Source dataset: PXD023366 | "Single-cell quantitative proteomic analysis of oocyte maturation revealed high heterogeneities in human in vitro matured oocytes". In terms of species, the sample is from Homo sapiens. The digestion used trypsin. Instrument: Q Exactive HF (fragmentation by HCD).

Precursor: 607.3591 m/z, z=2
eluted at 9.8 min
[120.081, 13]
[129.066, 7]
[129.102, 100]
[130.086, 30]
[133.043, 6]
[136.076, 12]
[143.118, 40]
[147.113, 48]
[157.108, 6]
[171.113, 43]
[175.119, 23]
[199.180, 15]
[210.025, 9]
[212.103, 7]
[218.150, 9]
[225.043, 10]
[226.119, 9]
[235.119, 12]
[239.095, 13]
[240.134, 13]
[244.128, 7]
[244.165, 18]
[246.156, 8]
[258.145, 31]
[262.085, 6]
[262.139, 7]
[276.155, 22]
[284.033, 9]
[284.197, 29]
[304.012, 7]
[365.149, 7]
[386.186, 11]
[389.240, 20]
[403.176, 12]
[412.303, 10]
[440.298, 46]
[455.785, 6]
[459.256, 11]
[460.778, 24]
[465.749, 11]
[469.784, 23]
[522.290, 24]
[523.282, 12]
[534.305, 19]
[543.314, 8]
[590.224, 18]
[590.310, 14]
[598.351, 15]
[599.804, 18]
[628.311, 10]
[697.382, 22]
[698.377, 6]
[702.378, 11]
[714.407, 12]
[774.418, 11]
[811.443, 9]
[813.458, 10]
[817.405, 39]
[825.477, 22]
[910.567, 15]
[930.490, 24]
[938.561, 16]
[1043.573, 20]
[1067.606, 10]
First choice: RLAVPC(+57.02)KLEK - confident, 99%
Modified residues: carbamidomethylation on C6; Molecular formula: C53H96N16O14S; Error: +2.0 ppm; Explained intensity: 48%; Backbone bonds with an ion: 5 of 9; Source protein: Transducin-like enhancer protein 6 (TLE6, Q9H808); Residues: 270-279; Taxon: Homo sapiens
Peak identities:
[120.081, 13] [?]
[129.066, 7] [?]
[129.102, 100] [y1-18]
[130.086, 30] [y1-17]
[133.043, 6] [C(cam) immonium]
[136.076, 12] [?]
[143.118, 40] [?]
[147.113, 48] [y1]
[157.108, 6] [?]
[171.113, 43] [?]
[175.119, 23] [?]
[199.180, 15] [?]
[210.025, 9] [?]
[212.103, 7] [?]
[218.150, 9] [?]
[225.043, 10] [?]
[226.119, 9] [?]
[235.119, 12] [?]
[239.095, 13] [?]
[240.134, 13] [?]
[244.128, 7] [?]
[244.165, 18] [?]
[246.156, 8] [?]
[258.145, 31] [y2-18]
[262.085, 6] [?]
[262.139, 7] [?]
[276.155, 22] [y2]
[284.033, 9] [?]
[284.197, 29] [LAV internal]
[304.012, 7] [?]
[365.149, 7] [?]
[386.186, 11] [PC(+57.02)K internal]
[389.240, 20] [y3]
[403.176, 12] [?]
[412.303, 10] [a4]
[440.298, 46] [b4]
[455.785, 6] [?]
[459.256, 11] [?]
[460.778, 24] [b8-18^2+]
[465.749, 11] [?]
[469.784, 23] [b8^2+]
[522.290, 24] [?]
[523.282, 12] [?]
[534.305, 19] [b9^2+]
[543.314, 8] [?]
[590.224, 18] [?]
[590.310, 14] [?]
[598.351, 15] [prec-18^2+]
[599.804, 18] [?]
[628.311, 10] [PC(+57.02)KLE internal]
[697.382, 22] [b6]
[698.377, 6] [?]
[702.378, 11] [?]
[714.407, 12] [?]
[774.418, 11] [y6]
[811.443, 9] [?]
[813.458, 10] [?]
[817.405, 39] [?]
[825.477, 22] [b7]
[910.567, 15] [a8]
[930.490, 24] [?]
[938.561, 16] [b8]
[1043.573, 20] [?]
[1067.606, 10] [b9]